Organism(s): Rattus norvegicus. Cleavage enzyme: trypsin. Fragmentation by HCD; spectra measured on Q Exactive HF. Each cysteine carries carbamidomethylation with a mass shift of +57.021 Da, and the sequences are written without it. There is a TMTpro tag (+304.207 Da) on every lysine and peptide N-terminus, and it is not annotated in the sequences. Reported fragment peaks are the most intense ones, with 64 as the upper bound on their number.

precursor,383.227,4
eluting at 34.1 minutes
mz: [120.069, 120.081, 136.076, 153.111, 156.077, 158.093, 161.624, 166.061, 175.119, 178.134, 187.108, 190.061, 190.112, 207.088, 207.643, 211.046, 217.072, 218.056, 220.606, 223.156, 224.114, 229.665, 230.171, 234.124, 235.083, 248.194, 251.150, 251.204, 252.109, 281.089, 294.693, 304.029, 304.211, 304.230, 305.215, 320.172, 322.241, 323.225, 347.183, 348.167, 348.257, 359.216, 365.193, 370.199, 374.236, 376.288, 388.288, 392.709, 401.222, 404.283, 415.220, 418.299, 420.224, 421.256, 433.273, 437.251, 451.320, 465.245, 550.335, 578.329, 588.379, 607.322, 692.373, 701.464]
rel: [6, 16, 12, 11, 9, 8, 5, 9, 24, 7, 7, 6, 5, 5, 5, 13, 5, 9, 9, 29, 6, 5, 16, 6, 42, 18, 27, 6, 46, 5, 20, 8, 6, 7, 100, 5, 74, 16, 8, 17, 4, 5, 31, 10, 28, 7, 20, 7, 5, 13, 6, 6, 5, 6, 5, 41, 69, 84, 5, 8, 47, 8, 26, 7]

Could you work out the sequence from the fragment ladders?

Converting the precursor at m/z 383.227 (4+) to neutral mass gives 1528.879 Da.

y ladder (C-terminus first), start = water + proton (19.018):
y1 451.320: +432.302 = K(+304.21)
y2 588.379: +137.059 = H
y3 701.464: +113.085 = L/I
Gap between the last y ion and the whole peptide (MH+): 828.42 = a gap (residues unknown)

b series read N-terminus first; origin at a proton (1.007):
b1 465.245: +464.238 = C(+57.02) with the terminal +304.21
b2 578.329: +113.084 = L/I
b3 692.373: +114.044 = N

The complement of y 701.464 lies 137.06 from b 692.373: H

Match = CINHLHK, mass (calc.) = 1528.879 Da. The ladders do not distinguish L from I.

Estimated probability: 0.99
What each peak is:
294.69  y2++
305.22  tag ion
365.19  internal INH
415.22  b4++
437.25  a1
451.32  y1
465.25  b1
550.34  a2
578.33  b2
588.38  y2
692.37  b3
701.46  y3